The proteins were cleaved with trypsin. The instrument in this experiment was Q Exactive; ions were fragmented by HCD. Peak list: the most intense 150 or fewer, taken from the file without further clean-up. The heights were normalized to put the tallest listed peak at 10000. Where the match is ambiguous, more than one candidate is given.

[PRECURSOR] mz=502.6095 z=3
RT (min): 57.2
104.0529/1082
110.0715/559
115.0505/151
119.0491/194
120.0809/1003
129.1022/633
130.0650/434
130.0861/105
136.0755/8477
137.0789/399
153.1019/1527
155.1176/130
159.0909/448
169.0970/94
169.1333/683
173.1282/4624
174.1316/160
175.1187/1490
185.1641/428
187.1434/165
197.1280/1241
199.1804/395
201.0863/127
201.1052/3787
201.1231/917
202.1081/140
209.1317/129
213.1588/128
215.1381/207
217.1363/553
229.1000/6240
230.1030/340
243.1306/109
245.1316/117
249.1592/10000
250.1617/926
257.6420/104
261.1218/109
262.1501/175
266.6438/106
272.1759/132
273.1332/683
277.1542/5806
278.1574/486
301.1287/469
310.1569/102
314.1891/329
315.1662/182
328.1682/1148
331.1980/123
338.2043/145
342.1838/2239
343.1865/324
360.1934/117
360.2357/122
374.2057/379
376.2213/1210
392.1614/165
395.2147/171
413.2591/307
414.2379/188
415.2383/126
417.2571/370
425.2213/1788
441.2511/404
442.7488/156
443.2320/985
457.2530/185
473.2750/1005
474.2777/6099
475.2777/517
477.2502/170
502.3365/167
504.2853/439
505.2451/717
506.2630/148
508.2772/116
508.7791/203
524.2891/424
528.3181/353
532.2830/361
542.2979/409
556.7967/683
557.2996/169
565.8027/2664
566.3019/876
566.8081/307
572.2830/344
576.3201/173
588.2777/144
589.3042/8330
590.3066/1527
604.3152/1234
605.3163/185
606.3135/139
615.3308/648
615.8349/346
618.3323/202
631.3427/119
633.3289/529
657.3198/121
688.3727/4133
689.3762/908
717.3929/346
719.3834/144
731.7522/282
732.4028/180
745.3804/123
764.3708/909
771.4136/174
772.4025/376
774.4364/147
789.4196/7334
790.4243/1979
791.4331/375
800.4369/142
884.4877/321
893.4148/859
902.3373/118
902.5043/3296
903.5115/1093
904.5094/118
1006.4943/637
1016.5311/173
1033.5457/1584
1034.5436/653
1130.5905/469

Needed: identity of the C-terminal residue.
R (arginine).

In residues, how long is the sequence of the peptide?
12 residues in total.

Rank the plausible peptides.
YIVPMITVDGK(+114.04)R
Chance of being right: 0.99
Close rivals: n/a

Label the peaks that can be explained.
175.1187 y1, 417.2571 y2, 209.1317 y2^2, 474.2777 y3, 589.3042 y4, 688.3727 y5, 789.4196 y6, 395.2147 y6^2, 902.5043 y7, 1033.5457 y8, 1130.5905 y9, 565.8027 y9^2, 615.3308 y10^2, 277.1542 b2, 376.2213 b3, 473.2750 b4, 604.3152 b5, 717.3929 b6, 457.2530 y3-NH3, 572.2830 y4-NH3, 771.4136 y6-H2O, 884.4877 y7-H2O, 442.7488 y7-H2O^2, 556.7967 y9-H2O^2, 800.4369 b7-H2O, 249.1592 a2, 576.3201 a5, 169.1333 internal VP-CO, 173.1282 internal TV-CO, 185.1641 internal IV-CO, 187.1434 internal IT-CO, 197.1280 internal VP, 201.1052 internal PM-CO, 201.1231 internal TV, 213.1588 internal IV, 215.1381 internal IT, 217.1363 internal MI-CO, 229.1000 internal PM, 245.1316 internal MI, 328.1682 internal VPM, 342.1838 internal PMI, 441.2511 internal IVPM, 443.2320 internal PMIT, 542.2979 internal PMITV, 104.0529 imm(M), 136.0755 imm(Y), 137.0789 imm(Y)+i, 174.1316 internal TV-CO+i, 202.1081 internal PM-CO+i, 230.1030 internal PM+i, 250.1617 a2+i, 278.1574 b2+i, 343.1865 internal PMI+i, 475.2777 y3+i, 557.2996 y9-H2O^2+i, 566.3019 y9^2+i, 566.8081 y9^2+2i, 590.3066 y4+i, 605.3163 b5+i, 615.8349 y10^2+i, 689.3762 y5+i, 790.4243 y6+i, 791.4331 y6+2i, 903.5115 y7+i, 904.5094 y7+2i, 1034.5436 y8+i

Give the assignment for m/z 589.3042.
The peak at m/z 589.3042 is the ion y4, which here means the last 4 residues (DGKR), charge 1+.

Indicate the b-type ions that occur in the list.
b2, b3, b4, b5 and b6.